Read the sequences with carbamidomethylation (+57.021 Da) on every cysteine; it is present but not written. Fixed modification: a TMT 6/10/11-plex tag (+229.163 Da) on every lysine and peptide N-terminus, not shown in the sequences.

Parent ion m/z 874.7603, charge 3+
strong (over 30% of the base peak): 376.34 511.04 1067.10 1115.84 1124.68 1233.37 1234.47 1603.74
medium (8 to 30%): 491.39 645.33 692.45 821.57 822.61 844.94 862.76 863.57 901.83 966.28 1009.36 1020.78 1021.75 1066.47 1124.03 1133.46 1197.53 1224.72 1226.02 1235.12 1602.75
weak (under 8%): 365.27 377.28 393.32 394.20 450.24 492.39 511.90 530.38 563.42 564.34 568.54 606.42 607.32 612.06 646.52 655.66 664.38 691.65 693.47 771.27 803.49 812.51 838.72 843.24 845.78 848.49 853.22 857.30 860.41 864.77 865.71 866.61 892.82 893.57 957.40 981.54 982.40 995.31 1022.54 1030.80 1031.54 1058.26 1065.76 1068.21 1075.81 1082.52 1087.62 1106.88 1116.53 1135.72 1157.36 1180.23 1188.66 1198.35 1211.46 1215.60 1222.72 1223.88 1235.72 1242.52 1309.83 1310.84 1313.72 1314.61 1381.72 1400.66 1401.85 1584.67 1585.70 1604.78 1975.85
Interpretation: YGLEECTCASSDGKDDK, secure
Elemental formula: C100[13C]12H179N24[15N]3O40S2
Precursor mass error: +1.3 ppm
Share of listed intensity explained: 39%
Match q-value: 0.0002
Source protein: Disintegrin and metalloproteinase domain-containing protein 10 (ADAM10, O14672)
Location: 575-591
Taxon: Homo sapiens
Residues whose order the peaks leave open: G13-K14
Identified fragments:
376.34 y1
491.39 y2
606.42 y3
1020.78 y5
511.04 y5^2
1135.72 y6
568.54 y6^2
1222.72 y7
612.06 y7^2
1309.83 y8
655.66 y8^2
901.83 y12^2
966.28 y13^2
1115.84 y16^2
393.32 b1
450.24 b2
563.42 b3
692.45 b4
981.54 b6
1082.52 b7
1242.52 b8
1313.72 b9
1400.66 b10
1602.75 b12
1009.36 b14^2
1066.47 b15^2
1124.03 b16^2
803.49 b5-18
365.27 a1
377.28 y1+i
394.20 b1+i
492.39 y2+i
564.34 b3+i
693.47 b4+i
1310.84 y8+i
1314.61 b9+i
1401.85 b10+i

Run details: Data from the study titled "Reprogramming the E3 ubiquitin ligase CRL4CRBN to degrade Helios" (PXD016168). Organism(s): Homo sapiens. Experimental condition: run type: fraction series; strain: Jurkat; material: cells; health: T-cell acute lymphoblastic leukemia cell line; time: 4 hours; tmt channels: vehicle (DMSO) x3, ALV1 1 µM, ALV2 1 µM; fraction: 20. Protein cleavage by trypsin. Spectra from Orbitrap Fusion Lumos, fragmentation method CID. The fragment scans are low resolution (about ±0.5 m/z).